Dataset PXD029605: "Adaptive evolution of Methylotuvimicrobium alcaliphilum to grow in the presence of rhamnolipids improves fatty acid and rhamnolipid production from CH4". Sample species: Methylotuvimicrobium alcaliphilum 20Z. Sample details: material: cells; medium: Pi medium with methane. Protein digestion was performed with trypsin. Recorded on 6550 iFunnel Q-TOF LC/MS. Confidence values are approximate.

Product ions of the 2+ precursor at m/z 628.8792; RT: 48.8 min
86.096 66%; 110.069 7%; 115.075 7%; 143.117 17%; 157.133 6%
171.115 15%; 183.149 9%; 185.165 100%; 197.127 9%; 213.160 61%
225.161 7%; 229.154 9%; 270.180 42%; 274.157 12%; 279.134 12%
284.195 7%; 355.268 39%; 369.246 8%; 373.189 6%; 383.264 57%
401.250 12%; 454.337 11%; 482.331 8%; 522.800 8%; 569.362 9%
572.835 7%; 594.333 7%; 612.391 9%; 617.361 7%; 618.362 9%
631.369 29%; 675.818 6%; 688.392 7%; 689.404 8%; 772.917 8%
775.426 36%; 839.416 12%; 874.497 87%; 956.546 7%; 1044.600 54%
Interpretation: LVGIVSATDILR
Confidence: 99%
Modified residues: none
Chemical formula: C56H101N15O17
Calculated monoisotopic mass: 1255.7500 Da
Mass error: -4.9 ppm
Protein: CBS domain containing membrane protein (MEALZ_3531, G4SVV8)
Residues: 122-133
Protein's organism: Methylotuvimicrobium alcaliphilum
Measured neutral mass: 1255.744 Da
Annotation: 86.096 = imm(L/I) | 185.165 = a2 | 213.160 = b2 | 270.180 = b3 | 355.268 = a4 | 369.246 = int(VGIV) | 383.264 = b4 | 454.337 = a5 | 482.331 = b5 | 522.800 = y10++ | 569.362 = b6 | 617.361 = y5 | 688.392 = y6 | 775.426 = y7 | 874.497 = y8 | 1044.600 = y10